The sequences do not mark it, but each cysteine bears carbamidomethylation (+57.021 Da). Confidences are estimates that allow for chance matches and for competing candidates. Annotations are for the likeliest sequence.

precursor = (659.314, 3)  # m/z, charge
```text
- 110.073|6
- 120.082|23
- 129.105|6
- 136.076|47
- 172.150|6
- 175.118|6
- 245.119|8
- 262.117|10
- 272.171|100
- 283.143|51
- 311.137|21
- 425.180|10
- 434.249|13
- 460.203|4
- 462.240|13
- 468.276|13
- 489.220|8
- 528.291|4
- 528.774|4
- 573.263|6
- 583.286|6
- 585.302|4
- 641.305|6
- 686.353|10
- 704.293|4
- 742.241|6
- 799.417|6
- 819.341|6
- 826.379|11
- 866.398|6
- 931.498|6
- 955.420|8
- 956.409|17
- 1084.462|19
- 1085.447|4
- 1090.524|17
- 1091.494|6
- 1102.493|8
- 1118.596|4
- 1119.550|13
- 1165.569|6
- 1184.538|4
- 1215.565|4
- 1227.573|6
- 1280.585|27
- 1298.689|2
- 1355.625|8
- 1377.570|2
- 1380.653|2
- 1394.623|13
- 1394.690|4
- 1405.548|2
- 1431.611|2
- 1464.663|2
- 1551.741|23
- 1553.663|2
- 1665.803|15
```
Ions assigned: 110.073 [imm(H)], 120.082 [imm(F)], 136.076 [imm(Y)], 175.118 [y1], 262.117 [int. FN], 272.171 [y2], 283.143 [a2], 311.137 [b2], 425.180 [b3], 573.263 [y5], 641.305 [y12-NH3++], 686.353 [y6], 1090.524 [y10], 1227.573 [y11], 1280.585 [y12-H2O], 1355.625 [y13], 1551.741 [y15], 1665.803 [y16]
Proposed peptides:
  YFNPVGAHPSGYIGEDPR (confidence 99%)
Mods: none; Elemental formula: C90H126N24O27; Calculated monoisotopic mass: 1974.9224 Da; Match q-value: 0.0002; Protein match: UDP-glucose 4-epimerase (LOC101504754, A0A1S2YXI1); Location: 224-241; Taxon: Cicer arietinum; Neutral mass: 1974.920 Da; Order not shown by the fragments: Y1-F2, P4-V5, G6-A7, P9-Y12, G14-D16

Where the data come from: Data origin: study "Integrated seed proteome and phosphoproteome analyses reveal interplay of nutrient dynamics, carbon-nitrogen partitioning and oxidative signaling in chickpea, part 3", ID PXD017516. The sample under study is from Cicer arietinum. The sample: material: seed; extract: TiO2 phosphopeptide enrichment. Digestion protease: trypsin. The peptides were measured on TripleTOF 6600.